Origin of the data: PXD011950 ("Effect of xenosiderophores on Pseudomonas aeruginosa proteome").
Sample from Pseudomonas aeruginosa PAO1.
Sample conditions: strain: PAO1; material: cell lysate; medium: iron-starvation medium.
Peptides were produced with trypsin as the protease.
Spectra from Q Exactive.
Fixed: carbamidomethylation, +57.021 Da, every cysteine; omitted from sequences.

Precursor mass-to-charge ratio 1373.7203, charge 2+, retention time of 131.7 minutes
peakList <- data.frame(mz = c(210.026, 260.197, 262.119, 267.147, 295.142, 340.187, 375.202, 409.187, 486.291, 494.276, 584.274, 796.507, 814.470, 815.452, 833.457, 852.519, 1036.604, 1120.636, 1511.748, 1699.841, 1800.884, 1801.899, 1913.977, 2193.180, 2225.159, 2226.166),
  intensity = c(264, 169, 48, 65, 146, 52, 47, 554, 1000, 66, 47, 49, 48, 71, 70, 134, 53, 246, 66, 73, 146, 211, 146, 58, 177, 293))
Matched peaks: 260.20 [y2], 486.29 [y4], 852.52 [y8], 1120.64 [y11], 1699.84 [y16], 1800.88 [y17], 1913.98 [y18], 2225.16 [y21], 295.14 [b2], 409.19 [b3], 833.46 [b7], 1511.75 [b13], 815.45 [b7-H2O], 267.15 [a2], 262.12 [int(FN)], 340.19 [int(PEL)], 375.20 [int(FNL)], 1801.90 [y17 isotope], 2226.17 [y21 isotope]
Top hit: FFNLPTILTTSFEDGPNGPLVPELK, probability 90%
Elemental formula: C129H196N28O38
Intensity explained: 86%
Protein: Probable hydrolase (PA1202, Q9I4D6)
Location: 49-73
Species: Pseudomonas aeruginosa
Observed mass: 2745.426 Da